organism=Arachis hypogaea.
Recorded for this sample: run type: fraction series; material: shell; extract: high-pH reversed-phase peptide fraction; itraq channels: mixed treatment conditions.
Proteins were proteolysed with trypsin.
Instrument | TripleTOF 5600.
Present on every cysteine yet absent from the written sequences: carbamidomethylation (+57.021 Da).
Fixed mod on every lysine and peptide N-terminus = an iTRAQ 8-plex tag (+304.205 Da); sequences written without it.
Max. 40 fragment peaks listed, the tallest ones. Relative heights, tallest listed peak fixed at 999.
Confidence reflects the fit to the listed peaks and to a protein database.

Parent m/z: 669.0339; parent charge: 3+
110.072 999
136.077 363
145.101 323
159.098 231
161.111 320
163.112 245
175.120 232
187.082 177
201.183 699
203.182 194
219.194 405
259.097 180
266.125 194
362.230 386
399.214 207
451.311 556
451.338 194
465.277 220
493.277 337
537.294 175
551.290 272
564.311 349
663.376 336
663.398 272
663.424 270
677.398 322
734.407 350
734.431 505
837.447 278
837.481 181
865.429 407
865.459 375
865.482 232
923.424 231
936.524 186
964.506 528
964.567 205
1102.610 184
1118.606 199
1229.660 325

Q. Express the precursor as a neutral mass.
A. From (m/z − 1.00728) × 3 we get 2004.080 Da.

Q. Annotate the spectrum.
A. y1 at 451.31, y3 at 663.40, b1 at 362.23, b2 at 493.28, b3 at 564.31, b4 at 677.40, b5 at 734.41, b6 at 865.46, b8^2+ at 551.29, b9 at 1229.66, a2 at 465.28, precursor-NH3^3+ at 663.38, int HQ at 266.13, immonium H at 110.07

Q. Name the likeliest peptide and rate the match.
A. {"GMALGMVHQLPDK": 0.99}

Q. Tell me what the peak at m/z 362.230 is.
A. mz=362.230; ion=b1; description=the first residue (G), charge 1+

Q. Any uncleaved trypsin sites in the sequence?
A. Zero missed sites.

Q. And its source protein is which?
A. C2H2-type domain-containing protein (Ahy_A07g033220, A0A445C8I5), residues 955 to 967 (shared; other genes: 1).